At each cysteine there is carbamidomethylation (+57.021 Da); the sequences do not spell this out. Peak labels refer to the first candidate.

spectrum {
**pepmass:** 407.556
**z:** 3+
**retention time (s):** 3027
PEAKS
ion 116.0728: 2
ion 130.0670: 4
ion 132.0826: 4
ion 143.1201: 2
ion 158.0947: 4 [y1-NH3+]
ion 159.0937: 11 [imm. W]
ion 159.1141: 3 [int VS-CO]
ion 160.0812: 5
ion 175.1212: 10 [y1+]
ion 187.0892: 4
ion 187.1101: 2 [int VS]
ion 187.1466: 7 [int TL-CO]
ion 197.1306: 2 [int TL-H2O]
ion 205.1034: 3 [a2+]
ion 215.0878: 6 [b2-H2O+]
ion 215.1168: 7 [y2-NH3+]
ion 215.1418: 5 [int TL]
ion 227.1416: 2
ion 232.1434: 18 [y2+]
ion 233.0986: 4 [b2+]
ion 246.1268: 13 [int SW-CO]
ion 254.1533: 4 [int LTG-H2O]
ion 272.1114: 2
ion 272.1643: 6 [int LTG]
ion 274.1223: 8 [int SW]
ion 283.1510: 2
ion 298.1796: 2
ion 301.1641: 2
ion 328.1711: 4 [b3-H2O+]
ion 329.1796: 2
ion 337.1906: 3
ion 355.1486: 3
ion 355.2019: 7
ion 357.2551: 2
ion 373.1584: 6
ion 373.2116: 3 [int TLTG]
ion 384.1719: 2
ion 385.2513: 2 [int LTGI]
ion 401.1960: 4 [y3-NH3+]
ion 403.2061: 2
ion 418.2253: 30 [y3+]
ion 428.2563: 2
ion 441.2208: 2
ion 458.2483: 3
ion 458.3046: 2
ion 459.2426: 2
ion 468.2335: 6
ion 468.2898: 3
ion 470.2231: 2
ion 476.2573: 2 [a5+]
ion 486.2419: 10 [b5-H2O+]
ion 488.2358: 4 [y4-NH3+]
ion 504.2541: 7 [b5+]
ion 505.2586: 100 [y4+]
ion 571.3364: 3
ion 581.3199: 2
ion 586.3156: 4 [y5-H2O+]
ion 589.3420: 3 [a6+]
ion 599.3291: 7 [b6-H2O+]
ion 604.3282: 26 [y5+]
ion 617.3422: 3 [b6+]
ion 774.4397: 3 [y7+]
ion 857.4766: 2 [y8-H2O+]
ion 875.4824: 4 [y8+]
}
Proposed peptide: MTLTGIVSWGR [99%]
Modifications: none; Formula: C54H89N15O15S; Monoisotopic mass: 1219.6383 Da; Share of listed intensity explained: 80%; Source protein: Urokinase-type plasminogen activator (PLAU, P00749); Organism: Homo sapiens; Observed mass: 1219.646 Da

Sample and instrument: Organism(s): Homo sapiens. Digest: trypsin. The method of fragmentation was HCD.